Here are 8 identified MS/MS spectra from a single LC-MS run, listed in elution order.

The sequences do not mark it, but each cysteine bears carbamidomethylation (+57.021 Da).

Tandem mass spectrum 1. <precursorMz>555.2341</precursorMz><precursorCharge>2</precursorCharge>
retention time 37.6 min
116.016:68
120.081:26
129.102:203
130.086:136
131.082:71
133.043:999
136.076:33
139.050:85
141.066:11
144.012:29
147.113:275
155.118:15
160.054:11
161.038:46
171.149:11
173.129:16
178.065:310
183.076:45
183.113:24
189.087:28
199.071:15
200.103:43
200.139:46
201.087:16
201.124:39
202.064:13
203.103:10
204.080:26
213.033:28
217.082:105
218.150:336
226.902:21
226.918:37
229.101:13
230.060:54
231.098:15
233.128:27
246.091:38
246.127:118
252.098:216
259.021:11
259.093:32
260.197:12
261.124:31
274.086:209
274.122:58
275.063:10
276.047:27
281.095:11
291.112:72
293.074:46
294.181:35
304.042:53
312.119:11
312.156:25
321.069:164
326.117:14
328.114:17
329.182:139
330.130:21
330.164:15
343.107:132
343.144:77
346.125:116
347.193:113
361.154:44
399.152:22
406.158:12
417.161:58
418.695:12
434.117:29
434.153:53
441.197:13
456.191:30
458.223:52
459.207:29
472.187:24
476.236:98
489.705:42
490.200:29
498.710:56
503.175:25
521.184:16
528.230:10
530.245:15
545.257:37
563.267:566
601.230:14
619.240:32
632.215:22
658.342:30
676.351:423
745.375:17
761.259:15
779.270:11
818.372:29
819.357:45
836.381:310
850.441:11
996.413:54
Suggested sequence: (ac)-ACCLSEEAK [0.99]
Assignments: y1-H2O 129.10; y1-NH3 130.09; imm. C(cam) 133.04; y1 147.11; int(EA-H2O) 183.08; int(SE-CO) 189.09; int(SE-H2O) 199.07; y2-H2O 200.14; int(EA) 201.09; y2-NH3 201.12; int(SE) 217.08; y2 218.15; int(EE-CO) 231.10; a2 246.09; int(CL-CO) 246.13; int(EE) 259.09; b2 274.09; int(CL) 274.12; int(CC-CO) 293.07; int(EEA-H2O) 312.12; int(CC) 321.07; int(SEE-H2O) 328.11; y3-H2O 329.18; int(EEA) 330.13; y3-NH3 330.16; int(CLS-H2O) 343.14; int(SEE) 346.13; y3 347.19; int(CLS) 361.15; int(SEEA) 417.16; y7 2+ 418.70; b3 434.12; int(CCL) 434.15; y4-H2O 458.22; y4-NH3 459.21; y4 476.24; y8-H2O 2+ 489.71; y8-NH3 2+ 490.20; y8 2+ 498.71; int(CCLS) 521.18; y5-H2O 545.26; y5 563.27; y6-H2O 658.34; y6 676.35; y7-H2O 818.37; y7-NH3 819.36; y7 836.38; y8 996.41

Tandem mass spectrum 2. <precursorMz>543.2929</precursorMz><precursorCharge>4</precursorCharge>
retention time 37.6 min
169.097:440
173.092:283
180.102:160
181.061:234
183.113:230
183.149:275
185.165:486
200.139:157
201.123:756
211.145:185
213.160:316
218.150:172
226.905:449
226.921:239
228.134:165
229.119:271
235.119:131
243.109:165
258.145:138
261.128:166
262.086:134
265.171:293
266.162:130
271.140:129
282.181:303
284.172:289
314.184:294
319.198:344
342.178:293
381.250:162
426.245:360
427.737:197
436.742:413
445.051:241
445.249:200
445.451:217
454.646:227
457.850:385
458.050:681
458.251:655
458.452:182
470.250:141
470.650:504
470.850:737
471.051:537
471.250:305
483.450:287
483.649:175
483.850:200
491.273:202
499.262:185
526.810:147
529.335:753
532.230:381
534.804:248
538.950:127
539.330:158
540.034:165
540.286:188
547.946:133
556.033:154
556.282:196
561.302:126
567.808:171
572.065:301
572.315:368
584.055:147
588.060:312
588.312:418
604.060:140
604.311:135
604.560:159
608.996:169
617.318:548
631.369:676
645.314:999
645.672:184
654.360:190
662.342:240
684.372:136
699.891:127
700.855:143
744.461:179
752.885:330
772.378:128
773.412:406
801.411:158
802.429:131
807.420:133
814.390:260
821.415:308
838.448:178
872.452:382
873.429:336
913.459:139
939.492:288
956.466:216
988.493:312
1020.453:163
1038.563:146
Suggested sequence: CRSAGIKVIM(ox)VTGDHPITAK [0.99]
Assignments: y2-H2O 200.14; y2-NH3 201.12; y2 218.15; int(VTG) 258.15; y5 2+ 265.17; y3 319.20; b8-H2O 2+ 427.74; b8 2+ 436.74; y9 2+ 470.25; y5 529.34; b5 532.23; b15 3+ 547.95; a6 617.32; b6 645.31; b14 2+ 752.89; b7 773.41; b15 2+ 821.42; y8 838.45; y9 939.49; y10 1038.56

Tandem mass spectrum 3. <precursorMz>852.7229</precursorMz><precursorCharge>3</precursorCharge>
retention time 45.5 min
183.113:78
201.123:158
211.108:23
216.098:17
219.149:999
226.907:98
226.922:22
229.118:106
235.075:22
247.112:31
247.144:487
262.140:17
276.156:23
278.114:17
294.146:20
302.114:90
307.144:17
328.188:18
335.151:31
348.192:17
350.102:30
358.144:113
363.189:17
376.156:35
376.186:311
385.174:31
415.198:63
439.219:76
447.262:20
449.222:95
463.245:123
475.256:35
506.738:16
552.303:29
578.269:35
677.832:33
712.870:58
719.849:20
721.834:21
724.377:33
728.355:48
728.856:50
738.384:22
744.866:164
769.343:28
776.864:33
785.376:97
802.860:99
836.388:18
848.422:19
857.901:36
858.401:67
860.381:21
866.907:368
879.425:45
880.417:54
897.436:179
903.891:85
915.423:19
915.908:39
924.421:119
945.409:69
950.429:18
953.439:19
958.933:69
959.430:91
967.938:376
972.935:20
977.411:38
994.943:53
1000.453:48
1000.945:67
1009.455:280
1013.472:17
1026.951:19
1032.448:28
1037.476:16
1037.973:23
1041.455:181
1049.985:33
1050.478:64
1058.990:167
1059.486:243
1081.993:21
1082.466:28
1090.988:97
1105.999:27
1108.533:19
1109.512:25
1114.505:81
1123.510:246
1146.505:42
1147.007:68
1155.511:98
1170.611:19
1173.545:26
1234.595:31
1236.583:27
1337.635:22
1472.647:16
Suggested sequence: FVEVM(ox)SDYNTTQIDYRDRCK [0.99]
Assignments: int(VE-CO) 201.12; int(VE-H2O) 211.11; int(NT) 216.10; a2 219.15; int(VE) 229.12; int(M(ox)S) 235.08; int(VM(ox)) 247.11; b2 247.14; int(YN) 278.11; y2 307.14; int(VEV) 328.19; a3 348.19; int(M(ox)SD) 350.10; int(EVM(ox)-H2O) 358.14; int(EVM(ox)) 376.16; b3 376.19; a4 447.26; y6 2+ 449.22; y3 463.25; b4 475.26; y7 2+ 506.74; y4 578.27; y10 2+ 677.83; y11-NH3 2+ 719.85; y11 2+ 728.36; y11 2+ isotope 728.86; y12-NH3 2+ 776.86; y12 2+ 785.38; y13-H2O 2+ 857.90; y13-NH3 2+ 858.40; y13 2+ 866.91; y6-H2O 879.43; y6-NH3 880.42; y6 897.44; y14-H2O 2+ 915.42; y14-NH3 2+ 915.91; y14 2+ 924.42; y15-H2O 2+ 958.93; y15-NH3 2+ 959.43; y15 2+ 967.94; y16-CH4SO 2+ 1009.46; y16-H2O 2+ 1032.45; y16 2+ 1041.46; y17-CH4SO 2+ 1058.99; y17-CH4SO 2+ isotope 1059.49; y17-H2O 2+ 1081.99; y17 2+ 1090.99; y18-CH4SO 2+ 1123.51; y18-H2O 2+ 1146.51; y18-NH3 2+ 1147.01; y18 2+ 1155.51; y9-NH3 1236.58; y10-NH3 1337.64

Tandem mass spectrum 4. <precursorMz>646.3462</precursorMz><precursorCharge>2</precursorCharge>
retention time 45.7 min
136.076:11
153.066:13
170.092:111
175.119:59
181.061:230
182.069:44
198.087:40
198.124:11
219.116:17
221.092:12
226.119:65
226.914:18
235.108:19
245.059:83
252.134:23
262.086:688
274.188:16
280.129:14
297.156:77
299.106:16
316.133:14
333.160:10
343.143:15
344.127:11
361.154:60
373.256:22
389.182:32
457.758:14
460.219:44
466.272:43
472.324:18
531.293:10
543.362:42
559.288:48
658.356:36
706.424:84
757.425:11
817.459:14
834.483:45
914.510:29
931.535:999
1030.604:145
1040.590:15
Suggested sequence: NM(ox)VPQYAVVVR [0.99]
Assignments: imm. Y 136.08; y1 175.12; b2-CH4SO 198.09; int(PQ-CO) 198.12; int(PQ) 226.12; int(YA) 235.11; b2-NH3 245.06; b2 262.09; y2 274.19; b3-CH4SO 297.16; a3 333.16; b3-H2O 343.14; b3-NH3 344.13; b3 361.15; y3 373.26; int(PQY) 389.18; y8-NH3 2+ 457.76; int(PQYA) 460.22; y8 2+ 466.27; y4 472.32; y5 543.36; int(PQYAV) 559.29; int(PQYAVV) 658.36; y6 706.42; y7-NH3 817.46; y7 834.48; y8-NH3 914.51; y8 931.54; y9 1030.60

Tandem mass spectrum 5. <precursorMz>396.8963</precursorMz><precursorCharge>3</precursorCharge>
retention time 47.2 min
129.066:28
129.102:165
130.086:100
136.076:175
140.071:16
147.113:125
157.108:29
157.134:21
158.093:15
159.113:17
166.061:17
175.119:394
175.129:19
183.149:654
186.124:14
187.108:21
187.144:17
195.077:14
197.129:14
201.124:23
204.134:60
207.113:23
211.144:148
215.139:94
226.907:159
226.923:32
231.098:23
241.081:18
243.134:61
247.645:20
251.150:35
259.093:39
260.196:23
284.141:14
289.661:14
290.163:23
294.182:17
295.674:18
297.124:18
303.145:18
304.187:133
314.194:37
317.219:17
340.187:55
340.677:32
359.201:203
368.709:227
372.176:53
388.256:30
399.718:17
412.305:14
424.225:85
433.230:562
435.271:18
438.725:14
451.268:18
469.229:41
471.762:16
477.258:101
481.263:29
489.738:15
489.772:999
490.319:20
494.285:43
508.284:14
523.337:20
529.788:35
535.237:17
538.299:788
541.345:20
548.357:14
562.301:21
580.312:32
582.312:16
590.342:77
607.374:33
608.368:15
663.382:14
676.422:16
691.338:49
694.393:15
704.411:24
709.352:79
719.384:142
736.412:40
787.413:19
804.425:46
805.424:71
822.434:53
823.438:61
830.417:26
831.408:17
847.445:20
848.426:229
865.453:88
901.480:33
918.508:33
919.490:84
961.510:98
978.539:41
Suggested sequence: IPIEELYRR [0.99]
Assignments: imm. Y 136.08; y1-H2O 157.11; y1-NH3 158.09; y1 175.12; a2 183.15; b2 211.14; int(IE-CO) 215.14; int(EE-CO) 231.10; int(EE-H2O) 241.08; int(IE) 243.13; y3 2+ 247.65; int(EE) 259.09; y4-NH3 2+ 295.67; y4 2+ 304.19; y2-NH3 314.19; int(PIE) 340.19; y8 3+ 359.20; y5 2+ 368.71; int(IEE) 372.18; y6-H2O 2+ 424.23; y6 2+ 433.23; int(PIEE) 469.23; y3-NH3 477.26; y7-NH3 2+ 481.26; y7 2+ 489.77; y3 494.29; y8-NH3 2+ 529.79; int(EELY) 535.24; y8 2+ 538.30; int(ELYR) 562.30; b5 582.31; y4-NH3 590.34; y4 607.37; y5-NH3 719.38; y5 736.41; y6-H2O 847.45; y6-NH3 848.43; y6 865.45; y7-NH3 961.51; y7 978.54

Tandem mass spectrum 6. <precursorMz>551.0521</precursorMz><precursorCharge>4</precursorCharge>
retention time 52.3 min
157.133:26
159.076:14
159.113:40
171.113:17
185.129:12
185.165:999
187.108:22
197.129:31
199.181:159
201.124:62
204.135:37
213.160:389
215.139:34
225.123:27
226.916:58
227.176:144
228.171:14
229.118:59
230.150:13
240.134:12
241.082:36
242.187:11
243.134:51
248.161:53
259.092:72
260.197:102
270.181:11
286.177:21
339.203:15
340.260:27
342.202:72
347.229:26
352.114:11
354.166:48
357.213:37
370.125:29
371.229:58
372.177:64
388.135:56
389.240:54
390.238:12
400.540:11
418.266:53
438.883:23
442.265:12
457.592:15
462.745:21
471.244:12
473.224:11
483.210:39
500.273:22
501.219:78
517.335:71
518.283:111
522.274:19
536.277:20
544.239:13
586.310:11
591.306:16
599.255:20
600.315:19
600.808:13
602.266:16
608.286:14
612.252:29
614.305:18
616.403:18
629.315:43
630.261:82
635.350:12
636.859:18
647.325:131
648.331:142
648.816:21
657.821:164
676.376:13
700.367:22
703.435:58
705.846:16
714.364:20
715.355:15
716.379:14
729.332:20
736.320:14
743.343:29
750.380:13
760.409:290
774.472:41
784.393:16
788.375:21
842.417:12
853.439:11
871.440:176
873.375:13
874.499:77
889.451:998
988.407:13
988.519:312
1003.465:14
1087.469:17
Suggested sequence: VKVDHHHAFQDIASVVAVTK [0.90]
Assignments: y4-NH3 2+ 201.12; b2 228.17; y2-H2O 230.15; y2 248.16; y3 347.23; b10 3+ 400.54; y4 418.27; b11 3+ 438.88; b4 442.27; b8 2+ 462.75; y5 517.34; b9 2+ 536.28; b10-H2O 2+ 591.31; y6 616.40; b11-H2O 2+ 648.82; b11 2+ 657.82; y7 703.44; b12-NH3 2+ 705.85; b12 2+ 714.36; b6 716.38; y8 774.47; b14-H2O 2+ 784.39; b7 853.44

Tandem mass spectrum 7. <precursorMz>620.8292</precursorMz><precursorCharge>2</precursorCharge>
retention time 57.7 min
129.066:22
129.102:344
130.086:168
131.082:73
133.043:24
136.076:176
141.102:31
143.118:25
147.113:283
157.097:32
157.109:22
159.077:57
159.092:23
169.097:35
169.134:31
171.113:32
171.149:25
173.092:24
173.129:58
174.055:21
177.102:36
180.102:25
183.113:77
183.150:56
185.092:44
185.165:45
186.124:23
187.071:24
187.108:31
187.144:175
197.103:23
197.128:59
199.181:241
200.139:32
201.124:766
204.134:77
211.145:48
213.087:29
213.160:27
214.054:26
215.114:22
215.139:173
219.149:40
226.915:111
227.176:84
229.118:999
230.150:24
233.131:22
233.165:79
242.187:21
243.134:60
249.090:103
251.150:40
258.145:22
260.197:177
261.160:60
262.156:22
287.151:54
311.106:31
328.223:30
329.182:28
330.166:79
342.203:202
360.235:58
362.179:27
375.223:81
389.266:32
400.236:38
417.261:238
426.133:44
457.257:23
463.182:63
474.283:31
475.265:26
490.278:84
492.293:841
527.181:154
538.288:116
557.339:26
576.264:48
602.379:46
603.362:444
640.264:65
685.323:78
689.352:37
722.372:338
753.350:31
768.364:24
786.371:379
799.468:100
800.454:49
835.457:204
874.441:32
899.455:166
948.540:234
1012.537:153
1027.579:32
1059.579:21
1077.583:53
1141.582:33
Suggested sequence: VELITM(ox)YDLK [0.99]
Assignments: y1-H2O 129.10; y1-NH3 130.09; imm. Y 136.08; y1 147.11; a2 201.12; b2 229.12; y2-H2O 242.19; y2 260.20; int(LIT) 328.22; b3 342.20; y3 375.22; int(M(ox)YD) 426.13; int(TM(ox)YD) 527.18; y4 538.29; y5 685.32; y6-CH4SO 722.37; y6-H2O 768.36; y6 786.37; y7-CH4SO 835.46; y7 899.46; y8-CH4SO 948.54; y8 1012.54; y9-CH4SO 1077.58; y9 1141.58

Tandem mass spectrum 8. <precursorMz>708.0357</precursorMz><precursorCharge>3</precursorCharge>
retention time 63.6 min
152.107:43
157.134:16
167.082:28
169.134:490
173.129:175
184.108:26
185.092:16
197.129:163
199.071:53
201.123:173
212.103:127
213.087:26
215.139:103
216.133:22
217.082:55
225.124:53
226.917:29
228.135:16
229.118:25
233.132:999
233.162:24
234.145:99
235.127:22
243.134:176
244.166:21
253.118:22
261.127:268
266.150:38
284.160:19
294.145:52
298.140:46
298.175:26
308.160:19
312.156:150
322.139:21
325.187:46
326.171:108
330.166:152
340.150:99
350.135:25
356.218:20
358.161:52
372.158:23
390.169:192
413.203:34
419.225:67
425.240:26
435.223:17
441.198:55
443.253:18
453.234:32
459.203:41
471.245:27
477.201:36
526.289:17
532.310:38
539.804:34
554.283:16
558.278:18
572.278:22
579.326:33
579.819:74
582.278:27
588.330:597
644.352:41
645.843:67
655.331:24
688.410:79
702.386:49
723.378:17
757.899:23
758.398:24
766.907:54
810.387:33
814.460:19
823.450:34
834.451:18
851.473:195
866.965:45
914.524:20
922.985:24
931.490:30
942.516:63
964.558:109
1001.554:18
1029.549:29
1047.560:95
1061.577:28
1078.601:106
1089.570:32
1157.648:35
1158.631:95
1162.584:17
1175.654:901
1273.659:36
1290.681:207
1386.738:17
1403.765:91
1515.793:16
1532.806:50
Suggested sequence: M(ox)IESLELDPNLYRIGQSK [0.99]
Assignments: int(SL-CO) 173.13; int(PN-CO) 184.11; int(DP-CO) 185.09; b2-CH4SO 197.13; int(ES-H2O) 199.07; int(SL) 201.12; int(PN) 212.10; int(DP) 213.09; int(IE-CO) 215.14; y2-H2O 216.13; int(ES) 217.08; int(IE-H2O) 225.12; int(NL) 228.14; int(LD) 229.12; a2 233.13; y2 234.15; int(IE) 243.13; b2 261.13; int(IES-H2O) 312.16; int(PNL) 325.19; b3-CH4SO 326.17; int(IES) 330.17; int(ELD-H2O) 340.15; int(LEL) 356.22; int(ELD) 358.16; b3-H2O 372.16; b3 390.17; b4-CH4SO 413.20; y4 419.23; int(IESL) 443.25; int(LELD) 471.25; b4 477.20; b5-CH4SO 526.29; y5 532.31; y9 2+ 539.80; b5-H2O 572.28; y10-H2O 2+ 579.33; y10-NH3 2+ 579.82; y10 2+ 588.33; int(PNLYR) 644.35; y11 2+ 645.84; b6-CH4SO 655.33; y6 688.41; y12 2+ 702.39; y13-H2O 2+ 757.90; y13-NH3 2+ 758.40; y13 2+ 766.91; y14 2+ 823.45; y7-NH3 834.45; y7 851.47; y15 2+ 866.97; y16 2+ 931.49; y8 964.56; y9-NH3 1061.58; y9 1078.60; y10-H2O 1157.65; y10-NH3 1158.63; y10 1175.65; y11-NH3 1273.66; y11 1290.68; y12-NH3 1386.74; y12 1403.77; y13-NH3 1515.79; y13 1532.81

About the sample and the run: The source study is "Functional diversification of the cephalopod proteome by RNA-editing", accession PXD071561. The biological material was derived from Doryteuthis pealeii. Proteolysis was carried out with trypsin. Precursors were fragmented using HCD; instrument: Orbitrap Exploris 480.